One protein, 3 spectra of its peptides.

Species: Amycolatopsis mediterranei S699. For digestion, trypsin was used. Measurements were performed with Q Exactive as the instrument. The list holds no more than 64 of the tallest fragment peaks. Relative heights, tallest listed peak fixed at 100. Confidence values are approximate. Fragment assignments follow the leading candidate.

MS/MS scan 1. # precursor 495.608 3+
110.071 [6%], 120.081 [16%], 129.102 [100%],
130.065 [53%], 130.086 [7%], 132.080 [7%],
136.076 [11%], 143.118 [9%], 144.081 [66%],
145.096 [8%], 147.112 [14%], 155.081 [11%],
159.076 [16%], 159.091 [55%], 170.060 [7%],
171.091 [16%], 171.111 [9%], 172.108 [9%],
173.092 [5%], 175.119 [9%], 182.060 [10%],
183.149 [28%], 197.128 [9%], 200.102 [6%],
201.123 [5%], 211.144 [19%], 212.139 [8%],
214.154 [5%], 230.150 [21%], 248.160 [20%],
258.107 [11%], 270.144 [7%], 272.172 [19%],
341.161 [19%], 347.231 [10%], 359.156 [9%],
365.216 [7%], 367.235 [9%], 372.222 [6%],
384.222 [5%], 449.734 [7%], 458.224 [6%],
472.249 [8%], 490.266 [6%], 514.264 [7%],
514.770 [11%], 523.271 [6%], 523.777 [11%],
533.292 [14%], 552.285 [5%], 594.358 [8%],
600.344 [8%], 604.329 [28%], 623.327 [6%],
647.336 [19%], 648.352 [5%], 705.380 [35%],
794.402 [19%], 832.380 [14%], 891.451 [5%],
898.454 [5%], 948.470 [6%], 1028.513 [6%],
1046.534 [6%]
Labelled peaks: y1 at 147.112, y2 at 248.160, y3 at 347.231, y4 at 533.292, y5 at 604.329, y6 at 705.380, y7 at 891.451, y8 at 948.470, y9++ at 523.271, b2 at 230.150, b6 at 594.358, y1-H2O at 129.102, y1-NH3 at 130.086, y9-NH3 at 1028.513, y9-H2O++ at 514.264, b2-H2O at 212.139, int. PGW at 341.161, int. TAE(cam) at 359.156, int. PLPG at 365.216, int. TAE(cam)V at 458.224, imm W at 159.091
Best hit: TKPLPGWTAE(cam)VTK
How sure: 90%

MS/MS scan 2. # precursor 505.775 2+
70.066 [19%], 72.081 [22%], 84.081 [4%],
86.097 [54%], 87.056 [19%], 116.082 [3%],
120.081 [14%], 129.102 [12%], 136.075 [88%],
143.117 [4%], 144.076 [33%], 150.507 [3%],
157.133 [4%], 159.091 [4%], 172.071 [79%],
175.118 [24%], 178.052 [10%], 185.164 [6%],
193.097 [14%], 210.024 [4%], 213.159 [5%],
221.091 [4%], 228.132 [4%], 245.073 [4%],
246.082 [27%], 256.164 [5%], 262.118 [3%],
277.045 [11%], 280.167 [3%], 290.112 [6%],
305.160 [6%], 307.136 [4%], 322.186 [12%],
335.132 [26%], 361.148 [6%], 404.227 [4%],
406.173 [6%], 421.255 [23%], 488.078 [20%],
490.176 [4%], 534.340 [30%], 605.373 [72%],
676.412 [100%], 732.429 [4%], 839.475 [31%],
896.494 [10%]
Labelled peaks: y1 at 175.118, y2 at 322.186, y3 at 421.255, y4 at 534.340, y5 at 605.373, y6 at 676.412, y7 at 839.475, y8 at 896.494, b2 at 172.071, b3 at 335.132, b4 at 406.173, y2-NH3 at 305.160, y3-NH3 at 404.227, a1 at 87.056, a2 at 144.076, a3 at 307.136, int. IV-CO at 185.164, int. GY-CO at 193.097, int. IV at 213.159, int. GY at 221.091, int. AAI at 256.164, imm V at 72.081, imm L/I at 86.097, imm F at 120.081, imm Y at 136.075
Best hit: (cam)-GGYAAIVFR
How sure: 90%

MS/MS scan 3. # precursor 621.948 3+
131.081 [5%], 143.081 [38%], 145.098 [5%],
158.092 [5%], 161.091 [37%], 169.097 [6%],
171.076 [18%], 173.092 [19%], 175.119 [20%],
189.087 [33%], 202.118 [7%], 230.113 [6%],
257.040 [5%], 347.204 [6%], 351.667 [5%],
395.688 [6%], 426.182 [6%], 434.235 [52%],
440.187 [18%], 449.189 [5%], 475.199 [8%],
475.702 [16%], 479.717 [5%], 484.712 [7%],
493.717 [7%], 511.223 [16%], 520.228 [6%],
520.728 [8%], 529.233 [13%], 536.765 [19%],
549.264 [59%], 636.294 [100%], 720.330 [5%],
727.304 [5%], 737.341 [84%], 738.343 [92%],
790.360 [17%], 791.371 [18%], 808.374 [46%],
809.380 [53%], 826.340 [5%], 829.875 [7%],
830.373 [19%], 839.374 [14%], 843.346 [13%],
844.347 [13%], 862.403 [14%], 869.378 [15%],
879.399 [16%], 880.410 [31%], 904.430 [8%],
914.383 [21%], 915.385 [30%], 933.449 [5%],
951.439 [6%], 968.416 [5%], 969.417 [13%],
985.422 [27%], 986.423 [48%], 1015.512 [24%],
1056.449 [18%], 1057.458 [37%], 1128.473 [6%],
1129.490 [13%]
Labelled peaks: y1 at 175.119, y3 at 347.204, y4 at 434.235, y5 at 549.264, y6 at 636.294, y7 at 737.341, y8 at 808.374, b2 at 189.087, b8 at 843.346, b9 at 914.383, b10 at 985.422, b11 at 1056.449, y1-NH3 at 158.092, y8-H2O at 790.360, y8-H2O++ at 395.688, b2-H2O at 171.076, a2 at 161.091, int. AA at 143.081, int. AT-CO at 145.098, int. AT at 173.092, b8 isotope at 844.347
Best hit: STTGEHTEAAAATSDSTAR
How sure: 99%

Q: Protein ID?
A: YncI copper-binding domain-containing protein (RAM_00475, A0A9R0NQ68).

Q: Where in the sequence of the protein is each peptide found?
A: GGYAAIVFR (43-51), TKPLPGWTAEVTK (79-91), STTGEHTEAAAATSDSTAR (202-220).

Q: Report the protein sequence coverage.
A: They account for 41 of the protein's 255 residues (16%).